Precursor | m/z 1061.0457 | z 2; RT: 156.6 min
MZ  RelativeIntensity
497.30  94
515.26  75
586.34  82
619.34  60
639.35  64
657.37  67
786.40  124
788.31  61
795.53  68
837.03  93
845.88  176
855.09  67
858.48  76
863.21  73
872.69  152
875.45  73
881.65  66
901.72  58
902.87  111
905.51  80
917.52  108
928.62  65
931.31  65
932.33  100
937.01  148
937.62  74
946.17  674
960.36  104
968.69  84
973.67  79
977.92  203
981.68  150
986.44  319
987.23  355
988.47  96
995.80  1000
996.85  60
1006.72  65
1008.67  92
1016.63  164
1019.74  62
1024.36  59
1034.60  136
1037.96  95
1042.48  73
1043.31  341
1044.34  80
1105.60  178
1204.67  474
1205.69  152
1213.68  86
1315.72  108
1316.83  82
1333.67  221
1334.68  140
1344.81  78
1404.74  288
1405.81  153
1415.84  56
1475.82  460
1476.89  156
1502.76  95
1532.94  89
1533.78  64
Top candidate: ANKFSASAKEAVEAAGGTAEVI
Assignment confidence: very high
Next best: -
PTMs: none; Theoretical neutral mass: 2120.0750 Da; Precursor error: +0.9 ppm; Explained intensity: 56%; Backbone bonds with an ion: 15 of 21; Measured neutral mass: 2120.077 Da; Order not fixed by the main ion series: A1-N2, K3-A6, T18-E20
Fragment ions: {"619.34": "b6", "788.31": "y9", "795.53": "b17²⁺", "905.51": "b9", "917.52": "y10", "946.17": "b20²⁺", "968.69": "y20²⁺", "995.80": "b21²⁺", "1006.72": "a10", "1016.63": "y11 or b10-H2O", "1034.60": "b10", "1105.60": "b11", "1204.67": "b12", "1205.69": "b12+i", "1315.72": "b13-H2O", "1316.83": "b13-H2O+i", "1333.67": "b13", "1334.68": "b13+i", "1344.81": "y14", "1404.74": "b14", "1405.81": "b14+i", "1415.84": "y15", "1475.82": "b15", "1476.89": "b15+i", "1502.76": "y16", "1532.94": "b16", "1533.78": "b16+i"}

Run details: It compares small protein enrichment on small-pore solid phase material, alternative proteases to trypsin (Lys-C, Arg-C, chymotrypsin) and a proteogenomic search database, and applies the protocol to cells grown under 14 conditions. Experimental condition: organism: Bacillus subtilis; strain: 168 trp+; material: cells; extract: Arg-C digest; method: LTQ Orbitrap Elite, CID. enzyme=trypsin. For these spectra the fragmentation method was CID. Expect fragment mass errors of up to 0.5 m/z.